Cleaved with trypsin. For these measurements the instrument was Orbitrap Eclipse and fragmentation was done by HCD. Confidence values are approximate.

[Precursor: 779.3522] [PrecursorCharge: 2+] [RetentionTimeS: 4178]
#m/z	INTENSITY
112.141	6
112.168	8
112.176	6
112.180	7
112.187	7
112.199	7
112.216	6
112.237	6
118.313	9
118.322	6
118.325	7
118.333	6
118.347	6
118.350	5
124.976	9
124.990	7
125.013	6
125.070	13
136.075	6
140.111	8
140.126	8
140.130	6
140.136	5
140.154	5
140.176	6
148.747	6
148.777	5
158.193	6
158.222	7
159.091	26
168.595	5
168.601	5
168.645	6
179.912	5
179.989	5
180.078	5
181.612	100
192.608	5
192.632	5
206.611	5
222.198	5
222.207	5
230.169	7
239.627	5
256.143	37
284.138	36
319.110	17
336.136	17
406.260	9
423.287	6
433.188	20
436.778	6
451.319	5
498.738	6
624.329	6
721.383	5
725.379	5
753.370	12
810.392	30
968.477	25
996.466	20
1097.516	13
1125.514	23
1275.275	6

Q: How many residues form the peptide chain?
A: 9 residues.

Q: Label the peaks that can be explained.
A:
| m/z | ion |
|---|---|
| 159.09 | imm W |
| 336.14 | y2+ |
| 406.26 | b1+ |
| 433.19 | y3+ |
| 624.33 | b2+ |
| 725.38 | a3+ |
| 753.37 | b3+ |
| 810.39 | b4+ |
| 968.48 | a5+ |
| 996.47 | b5+ |
| 1097.52 | a6+ |
| 1125.51 | b6+ |

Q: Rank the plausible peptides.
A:
* [TMTpro]-TW[Dioxidation]EGWEPWM (90%)

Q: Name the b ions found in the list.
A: b1, b2, b3, b4, b5 and b6.